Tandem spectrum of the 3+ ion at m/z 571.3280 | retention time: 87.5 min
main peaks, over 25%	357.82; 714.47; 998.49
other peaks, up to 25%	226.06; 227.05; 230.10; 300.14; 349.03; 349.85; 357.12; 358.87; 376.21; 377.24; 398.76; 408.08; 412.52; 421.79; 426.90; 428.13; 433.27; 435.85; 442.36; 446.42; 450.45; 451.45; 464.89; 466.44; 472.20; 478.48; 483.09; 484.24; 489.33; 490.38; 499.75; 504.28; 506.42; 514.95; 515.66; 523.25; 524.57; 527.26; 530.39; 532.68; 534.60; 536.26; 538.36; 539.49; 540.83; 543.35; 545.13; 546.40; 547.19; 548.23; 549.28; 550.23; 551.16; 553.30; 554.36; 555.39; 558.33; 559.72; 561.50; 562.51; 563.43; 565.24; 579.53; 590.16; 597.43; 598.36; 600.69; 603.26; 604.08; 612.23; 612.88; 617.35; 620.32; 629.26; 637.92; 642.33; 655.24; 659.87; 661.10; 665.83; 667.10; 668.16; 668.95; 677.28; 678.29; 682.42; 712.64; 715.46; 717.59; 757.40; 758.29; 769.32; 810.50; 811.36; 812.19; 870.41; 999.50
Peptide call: RWEVADLQPQLK(tmt), very strong, 99%
Modified residues: a TMT 6/10/11-plex tag on K12
Elemental formula: C75[13C]4H127N20[15N]O21
Monoisotopic mass: 1710.9620 Da
Precursor error: +0.1 ppm
Share of listed intensity explained: 63%
Bonds covered: 8 of 11
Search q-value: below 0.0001
Taxon: Homo sapiens
Measured neutral mass: 1710.962 Da
Ion assignments: y1 at 376.21; y2 at 489.33; y3 at 617.35; y4 at 714.47; y4^2 at 357.82; y6^2 at 478.48; y7^2 at 536.26; b3 at 472.20; b5 at 642.33; b6 at 757.40; b7 at 870.41; b7^2 at 435.85; b8 at 998.49; b8^2 at 499.75; b9^2 at 548.23; b11^2 at 668.95; b4-18 at 553.30; y1+i at 377.24; y2+i at 490.38; y4+i at 715.46; b6+i at 758.29; b8+i at 999.50

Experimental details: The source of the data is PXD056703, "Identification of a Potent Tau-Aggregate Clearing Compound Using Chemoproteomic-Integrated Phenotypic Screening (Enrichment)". Sample species: Homo sapiens. Experimental condition: strain: SH-SY5Y; material: cell lysate; extract: streptavidin enrichment of probe-labelled proteins. The digesting enzyme was trypsin. Acquisition details: instrument Orbitrap Fusion Lumos, fragmentation CID. Low-resolution MS/MS; allow 0.5 m/z on fragment masses.